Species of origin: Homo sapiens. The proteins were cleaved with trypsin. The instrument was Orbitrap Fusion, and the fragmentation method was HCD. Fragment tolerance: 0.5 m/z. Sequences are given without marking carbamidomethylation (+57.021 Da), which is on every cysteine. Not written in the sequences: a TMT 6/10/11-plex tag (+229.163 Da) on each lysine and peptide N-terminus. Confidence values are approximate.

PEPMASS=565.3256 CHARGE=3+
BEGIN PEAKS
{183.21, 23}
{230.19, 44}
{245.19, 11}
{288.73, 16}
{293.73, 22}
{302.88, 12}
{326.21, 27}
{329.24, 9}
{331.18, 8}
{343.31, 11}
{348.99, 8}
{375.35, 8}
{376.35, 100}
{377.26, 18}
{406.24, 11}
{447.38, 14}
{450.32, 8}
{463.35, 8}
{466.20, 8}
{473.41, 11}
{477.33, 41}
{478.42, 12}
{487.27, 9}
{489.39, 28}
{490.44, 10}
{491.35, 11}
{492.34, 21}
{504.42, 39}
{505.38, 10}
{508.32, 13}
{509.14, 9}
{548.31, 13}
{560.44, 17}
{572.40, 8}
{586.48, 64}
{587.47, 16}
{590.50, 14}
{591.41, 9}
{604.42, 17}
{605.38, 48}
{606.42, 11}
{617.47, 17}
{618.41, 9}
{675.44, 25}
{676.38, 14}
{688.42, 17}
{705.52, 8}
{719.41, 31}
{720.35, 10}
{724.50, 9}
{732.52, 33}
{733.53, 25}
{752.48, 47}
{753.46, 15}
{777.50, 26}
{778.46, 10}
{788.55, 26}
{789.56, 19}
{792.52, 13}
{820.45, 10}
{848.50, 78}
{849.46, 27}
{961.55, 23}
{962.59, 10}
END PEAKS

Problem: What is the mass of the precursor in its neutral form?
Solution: 1692.955 Da, i.e. (m/z − 1.00728) × 3.

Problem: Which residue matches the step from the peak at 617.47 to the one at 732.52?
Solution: A residue mass of 115.03, that of aspartate (D), matches the observed gap of 115.05.

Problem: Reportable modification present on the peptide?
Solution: Yes, it bears oxidation on M4.

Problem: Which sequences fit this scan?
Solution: {"DFIM(+15.99)PLDLGAK": 0.99}

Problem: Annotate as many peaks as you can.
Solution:
376.35 → y1
377.26 → y1 M+1
447.38 → y2
492.34 → b2
504.42 → y3
505.38 → y3 M+1
605.38 → b3
606.42 → b3 M+1
617.47 → y4
618.41 → y4 M+1
675.44 → y10²⁺
724.50 → a4
732.52 → y5
752.48 → b4
753.46 → b4 M+1

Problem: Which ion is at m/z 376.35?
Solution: Peak m/z 376.35 -> y1: the last residue (K), charge 1+.

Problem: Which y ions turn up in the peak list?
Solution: y1, y2, y3, y4, y5 and y10.

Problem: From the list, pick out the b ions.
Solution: b2, b3 and b4.